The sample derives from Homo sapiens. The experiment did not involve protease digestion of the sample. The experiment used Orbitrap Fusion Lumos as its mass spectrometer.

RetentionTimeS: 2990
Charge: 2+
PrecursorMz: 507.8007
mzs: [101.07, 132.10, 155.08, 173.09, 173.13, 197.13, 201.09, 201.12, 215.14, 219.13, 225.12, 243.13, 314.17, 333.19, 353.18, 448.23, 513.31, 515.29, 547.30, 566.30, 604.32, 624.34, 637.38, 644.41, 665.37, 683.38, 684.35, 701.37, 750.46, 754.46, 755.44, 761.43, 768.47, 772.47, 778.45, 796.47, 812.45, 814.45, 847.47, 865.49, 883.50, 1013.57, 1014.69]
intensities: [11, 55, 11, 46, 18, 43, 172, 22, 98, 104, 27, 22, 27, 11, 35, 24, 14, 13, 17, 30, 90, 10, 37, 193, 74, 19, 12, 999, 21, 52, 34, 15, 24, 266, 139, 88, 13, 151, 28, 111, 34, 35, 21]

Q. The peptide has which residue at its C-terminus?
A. Leucine or isoleucine [L/I].

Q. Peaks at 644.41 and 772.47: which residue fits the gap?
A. The gap equals 128.06 and corresponds to glutamine (Q), which has a residue mass of 128.06.

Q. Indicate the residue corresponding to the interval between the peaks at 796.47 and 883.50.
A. Observed difference: 87.03. Matching residue: serine (S). Residue mass: 87.03.

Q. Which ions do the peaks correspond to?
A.
- y1 +L, 132.10
- y2 +S, 219.13
- y6, 644.41
- y7 +Q, 772.47
- b2 +EL, 243.13
- b6, 683.38
- b7 +L, 796.47
- b8 +S, 883.50
- y2-H2O, 201.12
- y7-H2O, 754.46
- y7-NH3, 755.44
- b2-H2O, 225.12
- b3-H2O, 353.18
- b5-H2O, 566.30
- b6-H2O, 665.37
- b6-H2O 2+, 333.19
- b7-H2O, 778.45
- b8-H2O, 865.49
- a2, 215.14
- a7, 768.47
- immonium Q, 101.07

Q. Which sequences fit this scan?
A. ELQGRVLSL
Chance of being right: 99%

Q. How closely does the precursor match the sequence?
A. The calculated m/z is 507.8007, so the error is -0.1 ppm.